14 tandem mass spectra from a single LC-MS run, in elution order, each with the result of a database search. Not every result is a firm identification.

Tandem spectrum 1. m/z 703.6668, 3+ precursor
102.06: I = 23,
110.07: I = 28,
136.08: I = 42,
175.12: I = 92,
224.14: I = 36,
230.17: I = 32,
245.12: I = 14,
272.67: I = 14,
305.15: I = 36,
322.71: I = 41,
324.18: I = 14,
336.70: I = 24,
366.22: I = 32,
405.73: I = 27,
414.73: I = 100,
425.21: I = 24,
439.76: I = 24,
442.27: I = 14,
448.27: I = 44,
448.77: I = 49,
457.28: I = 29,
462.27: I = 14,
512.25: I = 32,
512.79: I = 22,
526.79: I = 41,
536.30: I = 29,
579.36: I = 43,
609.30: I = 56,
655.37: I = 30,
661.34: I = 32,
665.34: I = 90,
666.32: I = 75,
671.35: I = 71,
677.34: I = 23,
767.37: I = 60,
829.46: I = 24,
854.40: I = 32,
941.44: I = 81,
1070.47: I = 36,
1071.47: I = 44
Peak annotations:
102.06 → imm. E
136.08 → imm. Y
175.12 → y1
230.17 → cleaved tag
245.12 → y2-NH3
272.67 → b3^2
305.15 → y5^2
336.70 → b4^2
414.73 → b6-H3PO4^2
425.21 → y3
512.25 → y4
609.30 → y5
655.37 → b4-NH3
666.32 → y6
767.37 → y7
854.40 → y8
941.44 → y9
1070.47 → y10
1071.47 → y10+i
Leading candidate: (tmt)-RASQSS(ph)LESSTGPSYSR
How sure: 0.65
Other candidates: (tmt)-RASQS(ph)SLESSTGPSYSR, 0.35

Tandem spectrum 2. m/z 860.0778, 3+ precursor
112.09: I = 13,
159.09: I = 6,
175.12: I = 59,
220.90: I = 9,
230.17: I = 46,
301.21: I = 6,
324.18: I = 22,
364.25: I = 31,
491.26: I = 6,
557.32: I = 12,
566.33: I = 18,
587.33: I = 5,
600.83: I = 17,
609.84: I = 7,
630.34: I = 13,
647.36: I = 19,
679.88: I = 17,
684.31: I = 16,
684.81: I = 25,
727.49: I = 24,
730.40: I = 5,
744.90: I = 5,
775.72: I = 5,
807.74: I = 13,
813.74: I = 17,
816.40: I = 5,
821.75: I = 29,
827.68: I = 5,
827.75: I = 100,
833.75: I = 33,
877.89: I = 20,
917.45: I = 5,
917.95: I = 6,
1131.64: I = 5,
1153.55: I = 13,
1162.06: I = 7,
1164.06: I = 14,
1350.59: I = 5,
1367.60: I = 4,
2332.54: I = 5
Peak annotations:
112.09 → imm. R-NH3
159.09 → imm. W
175.12 → y1
230.17 → cleaved tag
301.21 → b1
324.18 → y6^2
364.25 → b3-H3PO4^2
557.32 → b7-H3PO4^2
600.83 → b8-H3PO4^2
630.34 → y6-NH3
647.36 → y6
684.31 → y12^2
684.81 → y12^2+i
727.49 → b3-H3PO4
816.40 → y8-NH3
917.45 → b13-H3PO4^2
917.95 → b13-H3PO4^2+i
1350.59 → y12-NH3
Leading candidate: (tmt)-AK(tmt)S(ph)PSSDSWTC(cam)ADASTGRR
How sure: 0.85
Elemental formula: C97[13C]8H171N30[15N]2O39PS
Monoisotopic mass: 2577.2049 Da
Matched intensity: 49%

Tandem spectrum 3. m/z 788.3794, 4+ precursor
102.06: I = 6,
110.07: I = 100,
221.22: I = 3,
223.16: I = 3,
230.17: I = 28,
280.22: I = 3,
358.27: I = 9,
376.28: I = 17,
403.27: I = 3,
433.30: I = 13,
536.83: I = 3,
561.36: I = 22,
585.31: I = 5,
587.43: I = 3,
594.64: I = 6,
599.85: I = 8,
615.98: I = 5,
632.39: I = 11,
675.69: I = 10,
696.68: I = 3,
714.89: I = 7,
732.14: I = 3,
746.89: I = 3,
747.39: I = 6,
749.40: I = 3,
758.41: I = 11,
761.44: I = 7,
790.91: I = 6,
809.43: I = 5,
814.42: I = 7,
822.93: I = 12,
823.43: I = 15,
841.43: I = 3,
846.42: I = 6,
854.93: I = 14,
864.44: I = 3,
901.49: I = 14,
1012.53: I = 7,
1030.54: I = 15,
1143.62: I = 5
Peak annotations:
102.06 → imm. E
110.07 → imm. H
230.17 → cleaved tag
358.27 → y1-H2O
376.28 → y1
561.36 → y3
587.43 → b1
632.39 → y4
746.89 → b10-H3PO4^2
761.44 → y5
854.93 → b12-H3PO4^2
901.49 → y7-CH4SO
1030.54 → y8-CH4SO
1143.62 → y9-CH4SO
Leading candidate: (tmt)-K(tmt)M(ox)VSSEGS(ph)TESEHLEGM(ox)EAGQK(tmt)
How sure: 0.25
Other candidates: (tmt)-K(tmt)M(ox)VSS(ph)EGSTESEHLEGM(ox)EAGQK(tmt), 0.20; (tmt)-K(tmt)M(ox)VS(ph)SEGSTESEHLEGM(ox)EAGQK(tmt), 0.20; (tmt)-K(tmt)M(ox)VSSEGST(ph)ESEHLEGM(ox)EAGQK(tmt), 0.15

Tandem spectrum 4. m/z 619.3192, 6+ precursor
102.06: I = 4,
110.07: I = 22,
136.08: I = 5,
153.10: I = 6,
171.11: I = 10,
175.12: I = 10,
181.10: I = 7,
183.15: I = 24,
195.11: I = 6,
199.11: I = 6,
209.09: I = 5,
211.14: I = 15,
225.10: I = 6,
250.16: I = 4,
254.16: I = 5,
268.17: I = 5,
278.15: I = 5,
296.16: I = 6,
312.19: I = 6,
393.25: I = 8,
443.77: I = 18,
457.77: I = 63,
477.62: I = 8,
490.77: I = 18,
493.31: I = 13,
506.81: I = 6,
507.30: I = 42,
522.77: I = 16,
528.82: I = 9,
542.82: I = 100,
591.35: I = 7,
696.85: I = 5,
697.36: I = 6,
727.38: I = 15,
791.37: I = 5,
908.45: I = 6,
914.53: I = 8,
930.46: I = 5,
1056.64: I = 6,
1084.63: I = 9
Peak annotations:
102.06 → imm. E
110.07 → imm. H
171.11 → int. VA
175.12 → y1
181.10 → int. PT-H2O
183.15 → int. PL-CO
195.11 → int. PP
199.11 → int. PT
211.14 → int. PL
225.10 → int. SH
254.16 → int. PR
268.17 → int. VAP
278.15 → int. PPT-H2O
296.16 → int. PPT
312.19 → int. TPL
393.25 → b5^2
457.77 → b6^2
490.77 → y9-CH4SO^2
507.30 → b7^2
522.77 → y9^2
542.82 → b8^2
591.35 → b9^2
727.38 → y7-CH4SO
791.37 → y7
914.53 → b6
1056.64 → a8
1084.63 → b8
Leading candidate: (tmt)-LRGTQEVAPPTPLTPTSHTANTS(ph)PRPVSGM(ox)ER
How sure: 0.40
Other candidates: (tmt)-LRGTQEVAPPT(ph)PLTPTSHTANTSPRPVSGM(ox)ER, 0.20; (tmt)-LRGTQEVAPPTPLT(ph)PTSHTANTSPRPVSGM(ox)ER, 0.10; (tmt)-LRGTQEVAPPTPLTPTS(ph)HTANTSPRPVSGM(ox)ER, 0.05

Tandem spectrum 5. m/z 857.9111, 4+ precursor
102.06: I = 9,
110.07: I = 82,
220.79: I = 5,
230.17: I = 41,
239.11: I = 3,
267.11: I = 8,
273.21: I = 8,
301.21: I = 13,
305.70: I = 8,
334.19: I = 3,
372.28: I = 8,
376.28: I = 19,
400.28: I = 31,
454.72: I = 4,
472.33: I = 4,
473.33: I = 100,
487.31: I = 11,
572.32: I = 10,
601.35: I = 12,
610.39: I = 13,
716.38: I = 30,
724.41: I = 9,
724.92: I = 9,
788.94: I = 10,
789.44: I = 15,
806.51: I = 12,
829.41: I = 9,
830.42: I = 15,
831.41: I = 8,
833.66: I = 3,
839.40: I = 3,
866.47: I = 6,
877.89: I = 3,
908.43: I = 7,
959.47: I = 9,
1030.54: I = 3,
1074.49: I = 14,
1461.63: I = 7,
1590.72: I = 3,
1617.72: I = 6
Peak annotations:
102.06 → imm. E
110.07 → imm. H
230.17 → cleaved tag
239.11 → int. HE-CO
267.11 → int. HE
273.21 → a1
301.21 → b1
305.70 → y3^2
334.19 → int. PVH
372.28 → a2
376.28 → y1
400.28 → b2
473.33 → y2
487.31 → b3
601.35 → b4
610.39 → y3
716.38 → b5
724.41 → y11-H3PO4^2
724.92 → y11-H3PO4^2+i
788.94 → y12-H3PO4^2
789.44 → y12-H3PO4^2+i
806.51 → y5
829.41 → y12-NH3^2
830.42 → b6
877.89 → b15^2
959.47 → b7
1074.49 → b8
1461.63 → b12
1617.72 → b14
Leading candidate: (tmt)-AVSNDNEDTNGDGVHEITSRDS(ph)PVHPK(tmt)
How sure: 0.60
Other candidates: (tmt)-AVSNDNEDTNGDGVHEITS(ph)RDSPVHPK(tmt), 0.20; (tmt)-AVSNDNEDTNGDGVHEIT(ph)SRDSPVHPK(tmt), 0.15

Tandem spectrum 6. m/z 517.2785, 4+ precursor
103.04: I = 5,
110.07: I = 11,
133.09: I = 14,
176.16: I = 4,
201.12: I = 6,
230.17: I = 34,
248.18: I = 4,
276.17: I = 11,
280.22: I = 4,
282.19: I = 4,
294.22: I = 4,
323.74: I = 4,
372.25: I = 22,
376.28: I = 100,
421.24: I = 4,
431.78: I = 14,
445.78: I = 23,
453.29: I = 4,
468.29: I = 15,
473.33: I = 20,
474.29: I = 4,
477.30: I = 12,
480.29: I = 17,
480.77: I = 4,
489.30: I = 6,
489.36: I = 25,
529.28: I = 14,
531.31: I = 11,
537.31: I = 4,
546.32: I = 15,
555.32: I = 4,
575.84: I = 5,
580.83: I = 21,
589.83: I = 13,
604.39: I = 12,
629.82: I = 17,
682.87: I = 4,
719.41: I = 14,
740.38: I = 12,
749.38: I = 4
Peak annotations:
230.17 → cleaved tag
294.22 → b1^2
372.25 → b3-H3PO4^2
376.28 → y1
421.24 → b3^2
445.78 → b4-H3PO4^2
489.30 → b5-H3PO4^2
489.36 → y2
529.28 → b5-H2O^2
546.32 → b6-H3PO4^2
589.83 → b7-H3PO4^2
604.39 → y3
629.82 → b7-H2O^2
682.87 → b9-H3PO4^2
719.41 → y4
740.38 → b10-H3PO4^2
Leading candidate: (tmt)-K(tmt)SS(ph)FSNSADDIK(tmt)
How sure: 0.65
Other candidates: (tmt)-K(tmt)S(ph)SFSNSADDIK(tmt), 0.35

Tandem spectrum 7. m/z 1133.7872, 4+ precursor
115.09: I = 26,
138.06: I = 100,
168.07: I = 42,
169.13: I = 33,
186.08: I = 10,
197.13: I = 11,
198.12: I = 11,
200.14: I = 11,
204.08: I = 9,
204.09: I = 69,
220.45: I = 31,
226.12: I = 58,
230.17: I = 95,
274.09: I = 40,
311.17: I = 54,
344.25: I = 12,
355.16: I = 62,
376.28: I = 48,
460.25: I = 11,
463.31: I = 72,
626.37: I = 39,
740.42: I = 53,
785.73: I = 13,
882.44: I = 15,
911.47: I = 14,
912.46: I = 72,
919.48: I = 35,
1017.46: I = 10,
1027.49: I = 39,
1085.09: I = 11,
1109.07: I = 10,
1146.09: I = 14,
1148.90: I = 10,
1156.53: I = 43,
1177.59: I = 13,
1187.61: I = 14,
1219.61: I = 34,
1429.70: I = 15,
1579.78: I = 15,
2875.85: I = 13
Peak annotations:
230.17 → cleaved tag
311.17 → int. PVN
355.16 → int. PQE
376.28 → y1
460.25 → b6-H3PO4^2
463.31 → y2
626.37 → y3
740.42 → y4
911.47 → b12-H3PO4^2
912.46 → y6
919.48 → b6-H3PO4
1017.46 → b6
1027.49 → y7
1156.53 → y8
1177.59 → b17-H3PO4^2
1579.78 → y12
Leading candidate: (tmt)-RYVS(ph)SDGTEK(tmt)EEVTM(ox)QGM(ox)PQEPVNIEDGDNYSK(tmt)
How sure: 0.55
Other candidates: (tmt)-RYVSS(ph)DGTEK(tmt)EEVTM(ox)QGM(ox)PQEPVNIEDGDNYSK(tmt), 0.30

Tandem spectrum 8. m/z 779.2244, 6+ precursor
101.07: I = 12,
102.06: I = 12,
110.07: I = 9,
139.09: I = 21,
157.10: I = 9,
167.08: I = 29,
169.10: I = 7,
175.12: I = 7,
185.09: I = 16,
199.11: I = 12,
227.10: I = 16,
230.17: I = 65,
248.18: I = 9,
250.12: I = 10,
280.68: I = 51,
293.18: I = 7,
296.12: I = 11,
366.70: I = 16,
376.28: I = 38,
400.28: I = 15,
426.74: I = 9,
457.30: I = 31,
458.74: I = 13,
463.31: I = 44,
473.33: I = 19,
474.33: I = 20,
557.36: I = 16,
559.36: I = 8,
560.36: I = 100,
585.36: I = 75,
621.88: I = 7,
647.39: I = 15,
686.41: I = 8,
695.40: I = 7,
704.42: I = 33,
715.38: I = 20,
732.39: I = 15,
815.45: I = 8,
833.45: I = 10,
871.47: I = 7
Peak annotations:
101.07 → imm. Q
102.06 → imm. E
157.10 → int. SP-CO
167.08 → int. SP-H2O
185.09 → int. SP
199.11 → int. PE-CO
227.10 → int. PE
230.17 → cleaved tag
280.68 → y3^2
376.28 → y1
400.28 → b2
457.30 → b3
463.31 → y2
557.36 → a4
560.36 → y3
585.36 → b4
647.39 → y4
686.41 → y5-H2O
704.42 → y5
732.39 → b5
815.45 → y6-H2O
Leading candidate: (tmt)-GLGQM(ox)TTNADTDGDSYK(tmt)DK(tmt)TESVTSGPLS(ph)PEGSPSK(tmt)
How sure: 0.30
Other candidates: (tmt)-GLGQM(ox)T(ph)TNADTDGDSYK(tmt)DK(tmt)TESVTSGPLSPEGSPSK(tmt), 0.20; (tmt)-GLGQM(ox)TT(ph)NADTDGDSYK(tmt)DK(tmt)TESVTSGPLSPEGSPSK(tmt), 0.20

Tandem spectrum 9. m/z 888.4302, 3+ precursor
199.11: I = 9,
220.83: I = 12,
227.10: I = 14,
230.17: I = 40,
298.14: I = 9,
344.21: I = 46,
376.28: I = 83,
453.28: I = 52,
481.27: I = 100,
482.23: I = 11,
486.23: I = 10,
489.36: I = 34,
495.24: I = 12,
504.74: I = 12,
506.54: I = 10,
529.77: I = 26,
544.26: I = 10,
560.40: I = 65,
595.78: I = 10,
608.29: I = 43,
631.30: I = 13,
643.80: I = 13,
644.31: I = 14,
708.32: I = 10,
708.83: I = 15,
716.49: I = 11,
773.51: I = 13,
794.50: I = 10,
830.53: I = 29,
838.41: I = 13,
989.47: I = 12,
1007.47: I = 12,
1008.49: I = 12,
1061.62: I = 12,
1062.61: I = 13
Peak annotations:
199.11 → int. PE-CO
227.10 → int. PE
230.17 → cleaved tag
298.14 → int. PEA
344.21 → b1
376.28 → y1
453.28 → a2
481.27 → b2
489.36 → y2
560.40 → y3
716.49 → y5
773.51 → y6
830.53 → y7
1007.47 → b8-H3PO4
1061.62 → y10
Leading candidate: (tmt)-NHPGSDTS(ph)PEAEASSGGGGVALK(tmt)
How sure: 0.50
Other candidates: (tmt)-NHPGS(ph)DTSPEAEASSGGGGVALK(tmt), 0.25; (tmt)-NHPGSDT(ph)SPEAEASSGGGGVALK(tmt), 0.15

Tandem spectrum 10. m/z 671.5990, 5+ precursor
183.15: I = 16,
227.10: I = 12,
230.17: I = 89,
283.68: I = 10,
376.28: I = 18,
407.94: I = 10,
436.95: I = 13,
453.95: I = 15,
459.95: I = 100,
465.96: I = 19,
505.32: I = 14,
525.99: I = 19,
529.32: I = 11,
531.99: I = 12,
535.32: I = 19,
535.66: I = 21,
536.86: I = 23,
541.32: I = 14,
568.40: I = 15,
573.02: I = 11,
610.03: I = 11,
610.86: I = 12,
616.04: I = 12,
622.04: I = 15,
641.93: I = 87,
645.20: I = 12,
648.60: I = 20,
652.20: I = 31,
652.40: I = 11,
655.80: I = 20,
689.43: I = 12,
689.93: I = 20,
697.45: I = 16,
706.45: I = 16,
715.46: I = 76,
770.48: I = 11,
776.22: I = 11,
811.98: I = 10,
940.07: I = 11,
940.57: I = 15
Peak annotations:
230.17 → cleaved tag
376.28 → y1
407.94 → b4^3
436.95 → b5^3
505.32 → y2
536.86 → y5^2
568.40 → int. PIK(tmt)
641.93 → y7^2
689.43 → b6-H3PO4^2
689.93 → b6-H3PO4^2+i
697.45 → y4-H2O
706.45 → y8^2
715.46 → y4
770.48 → y9^2
940.07 → y12^2
940.57 → y12^2+i
Leading candidate: (tmt)-K(tmt)NYK(tmt)SS(ph)PEIQEPIK(tmt)PLEK(tmt)
How sure: 0.85
Other candidates: (tmt)-K(tmt)NYK(tmt)S(ph)SPEIQEPIK(tmt)PLEK(tmt), 0.10
Elemental formula: C136[13C]20H259N29[15N]5O43P
Monoisotopic mass: 3352.9386 Da
Matched intensity: 50%

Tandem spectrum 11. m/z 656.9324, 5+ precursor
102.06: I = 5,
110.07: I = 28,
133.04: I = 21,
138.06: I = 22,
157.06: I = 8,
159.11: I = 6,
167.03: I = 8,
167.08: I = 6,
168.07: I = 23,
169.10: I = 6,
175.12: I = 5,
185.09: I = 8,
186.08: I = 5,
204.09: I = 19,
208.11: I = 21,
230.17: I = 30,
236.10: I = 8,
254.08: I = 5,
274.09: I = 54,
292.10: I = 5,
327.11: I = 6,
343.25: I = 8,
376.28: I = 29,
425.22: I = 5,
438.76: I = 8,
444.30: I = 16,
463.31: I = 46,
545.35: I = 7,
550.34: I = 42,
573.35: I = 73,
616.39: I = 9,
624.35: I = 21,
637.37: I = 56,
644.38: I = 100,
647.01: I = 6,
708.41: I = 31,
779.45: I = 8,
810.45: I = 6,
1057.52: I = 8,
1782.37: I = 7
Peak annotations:
102.06 → imm. E
110.07 → imm. H
133.04 → imm. C(cam)
167.08 → int. SP-H2O
169.10 → int. AP
185.09 → int. SP
230.17 → cleaved tag
343.25 → b1
376.28 → y1
425.22 → int. SISH
438.76 → y7^2
444.30 → b2
463.31 → y2
545.35 → a3
550.34 → y3
573.35 → b3
616.39 → a4
637.37 → y4
644.38 → b4
708.41 → y5
779.45 → y6
810.45 → b6-H3PO4
1057.52 → b8-H3PO4
Leading candidate: (tmt)-LTEAPS(ph)C(cam)SVSISHVGPIADSSPAASSSK(tmt)
How sure: 0.30
Other candidates: (tmt)-LTEAPSC(cam)S(ph)VSISHVGPIADSSPAASSSK(tmt), 0.20; (tmt)-LTEAPSC(cam)SVSISHVGPIADSS(ph)PAASSSK(tmt), 0.15; (tmt)-LTEAPSC(cam)SVS(ph)ISHVGPIADSSPAASSSK(tmt), 0.10

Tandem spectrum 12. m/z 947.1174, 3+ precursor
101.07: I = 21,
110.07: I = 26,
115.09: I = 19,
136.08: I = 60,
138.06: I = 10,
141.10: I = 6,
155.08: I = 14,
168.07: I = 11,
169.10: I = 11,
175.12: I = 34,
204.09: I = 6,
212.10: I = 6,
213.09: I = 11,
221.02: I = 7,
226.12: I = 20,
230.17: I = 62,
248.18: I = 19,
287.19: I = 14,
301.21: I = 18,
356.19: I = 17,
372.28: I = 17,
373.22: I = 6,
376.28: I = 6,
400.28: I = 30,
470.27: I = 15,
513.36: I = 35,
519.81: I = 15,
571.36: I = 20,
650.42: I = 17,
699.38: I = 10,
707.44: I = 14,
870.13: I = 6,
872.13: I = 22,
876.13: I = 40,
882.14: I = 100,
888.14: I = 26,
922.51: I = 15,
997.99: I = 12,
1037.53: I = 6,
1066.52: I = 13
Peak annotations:
101.07 → imm. Q
110.07 → imm. H
175.12 → y1
230.17 → cleaved tag
287.19 → b1
356.19 → y3-NH3
372.28 → a2
373.22 → y3
400.28 → b2
470.27 → y8^2
513.36 → b3
519.81 → y9^2
571.36 → y5
650.42 → b4
699.38 → y12^2
707.44 → b5
922.51 → y8-NH3
Leading candidate: (tmt)-GLLHGWS(ph)QSS(ph)TEEVPRDVVPTR
How sure: 0.45
Other candidates: (tmt)-GLLHGWS(ph)QS(ph)STEEVPRDVVPTR, 0.25; (tmt)-GLLHGWSQS(ph)S(ph)TEEVPRDVVPTR, 0.15

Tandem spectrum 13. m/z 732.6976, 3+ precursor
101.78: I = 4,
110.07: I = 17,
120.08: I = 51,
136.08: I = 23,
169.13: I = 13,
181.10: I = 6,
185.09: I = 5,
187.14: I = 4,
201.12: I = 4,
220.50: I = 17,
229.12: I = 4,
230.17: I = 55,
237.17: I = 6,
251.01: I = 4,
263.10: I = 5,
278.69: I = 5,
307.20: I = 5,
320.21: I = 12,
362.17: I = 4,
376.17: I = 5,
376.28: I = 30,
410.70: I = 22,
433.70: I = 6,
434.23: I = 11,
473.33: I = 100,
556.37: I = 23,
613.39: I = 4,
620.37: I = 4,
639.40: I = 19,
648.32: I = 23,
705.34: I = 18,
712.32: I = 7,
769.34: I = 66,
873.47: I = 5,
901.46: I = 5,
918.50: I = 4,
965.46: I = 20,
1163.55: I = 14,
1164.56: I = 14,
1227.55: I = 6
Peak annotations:
120.08 → imm. F
136.08 → imm. Y
201.12 → int. DL-CO
229.12 → int. DL
230.17 → cleaved tag
237.17 → y2^2
263.10 → int. FD
278.69 → y3-H3PO4^2
362.17 → int. VFD
376.28 → y1
434.23 → b2
473.33 → y2
556.37 → y3-H3PO4
648.32 → b4-CH4SO
705.34 → b5-CH4SO
712.32 → b4
769.34 → b5
901.46 → b7-CH4SO
965.46 → b7
1163.55 → b9-CH4SO
1164.56 → b9-CH4SO+i
1227.55 → b9
Leading candidate: (tmt)-GM(ox)YDGPVFDLTTT(ph)PK(tmt)
How sure: 0.98
Elemental formula: C90[13C]8H153N18[15N]2O32PS
Monoisotopic mass: 2195.0627 Da
Matched intensity: 76%

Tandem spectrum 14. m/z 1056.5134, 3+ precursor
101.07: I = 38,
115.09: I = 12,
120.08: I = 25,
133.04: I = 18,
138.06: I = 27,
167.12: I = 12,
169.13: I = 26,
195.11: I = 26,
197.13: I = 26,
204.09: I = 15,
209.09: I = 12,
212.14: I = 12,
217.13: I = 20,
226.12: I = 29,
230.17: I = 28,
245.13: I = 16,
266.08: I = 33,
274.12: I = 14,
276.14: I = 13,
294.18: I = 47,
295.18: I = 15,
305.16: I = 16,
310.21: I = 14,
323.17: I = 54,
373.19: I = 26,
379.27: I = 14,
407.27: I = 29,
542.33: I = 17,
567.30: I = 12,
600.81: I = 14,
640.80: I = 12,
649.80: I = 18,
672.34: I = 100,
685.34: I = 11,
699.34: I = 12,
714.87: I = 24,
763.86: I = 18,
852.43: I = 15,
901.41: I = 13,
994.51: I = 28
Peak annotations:
101.07 → imm. Q
120.08 → imm. F
133.04 → imm. C(cam)
230.17 → cleaved tag
266.08 → y2
294.18 → int. PPV
310.21 → int. PVL
323.17 → int. QPP
373.19 → int. FQP
407.27 → int. PPVL
542.33 → b3-H2O
567.30 → int. PFQPP
600.81 → b10-H3PO4^2
640.80 → b10-H2O^2
649.80 → b10^2
672.34 → y6
699.34 → b11^2
714.87 → b12-H3PO4^2
763.86 → b12^2
852.43 → b14-H3PO4^2
901.41 → b14^2
994.51 → y9
Leading candidate: (tmt)-RSSAGSLES(ph)NVEFQPFQPPQPPVLC(cam)S
How sure: 0.45
Other candidates: (tmt)-RSSAGS(ph)LESNVEFQPFQPPQPPVLC(cam)S, 0.25; (tmt)-RSS(ph)AGSLESNVEFQPFQPPQPPVLC(cam)S, 0.10; (tmt)-RS(ph)SAGSLESNVEFQPFQPPQPPVLC(cam)S, 0.10

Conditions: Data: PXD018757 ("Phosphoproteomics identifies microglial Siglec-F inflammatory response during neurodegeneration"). organism=Mus musculus. Peptides were produced with trypsin as the protease. Fragmentation: HCD.